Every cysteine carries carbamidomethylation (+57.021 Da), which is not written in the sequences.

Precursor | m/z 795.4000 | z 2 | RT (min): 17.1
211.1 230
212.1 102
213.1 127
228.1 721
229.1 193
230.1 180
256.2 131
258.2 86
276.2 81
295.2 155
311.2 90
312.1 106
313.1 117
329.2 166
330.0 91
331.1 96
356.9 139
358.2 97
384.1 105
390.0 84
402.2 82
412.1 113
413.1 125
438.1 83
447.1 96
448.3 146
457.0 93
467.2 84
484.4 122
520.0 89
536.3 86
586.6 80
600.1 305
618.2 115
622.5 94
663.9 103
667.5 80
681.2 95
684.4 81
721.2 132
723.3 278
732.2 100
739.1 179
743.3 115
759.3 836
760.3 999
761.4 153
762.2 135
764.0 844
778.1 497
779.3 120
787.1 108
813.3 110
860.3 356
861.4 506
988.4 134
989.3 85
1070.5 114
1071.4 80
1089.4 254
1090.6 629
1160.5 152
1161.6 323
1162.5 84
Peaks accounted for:
276.2 → y2+ +TR
390.0 → y3+ +N
447.1 → y4+ +G
759.3 → y7+ +PSQ
860.3 → y8+ +T
988.4 → y9+ +Q
1089.4 → y10+ +T
1160.5 → y11+ +A
228.1 → b2+ +VQ
329.2 → b3+ +T
211.1 → b2-NH3+
312.1 → b3-NH3+
412.1 → b4-H2O+
413.1 → b4-NH3+
813.3 → b8-H2O+
402.2 → a4+
989.3 → y9+ isotope
Putative IDs:
- VQTTATQTPSQGNTR	very strong
Molecular formula: C63H108N22O26; Calculated mass: 1588.7805 Da; Mass error: +3.1 ppm; Bond coverage: 10 of 14; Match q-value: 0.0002; Protein match: Uncharacterized protein YbdN (ybdN, O31436); Protein positions: 202-216; Organism: Bacillus subtilis; Measured neutral mass: 1588.785 Da

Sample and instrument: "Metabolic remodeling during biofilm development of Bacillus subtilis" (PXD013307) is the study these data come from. Organism(s): Bacillus subtilis subsp. subtilis NCIB 3610 = ATCC 6051 = DSM 10. Recorded for this sample: strain: NCIB 3610; material: pellicle biofilm cells; time: 28 h. For digestion, trypsin was used. The peptide ions were fragmented by HCD. Low-resolution MS/MS; allow 0.5 m/z on fragment masses.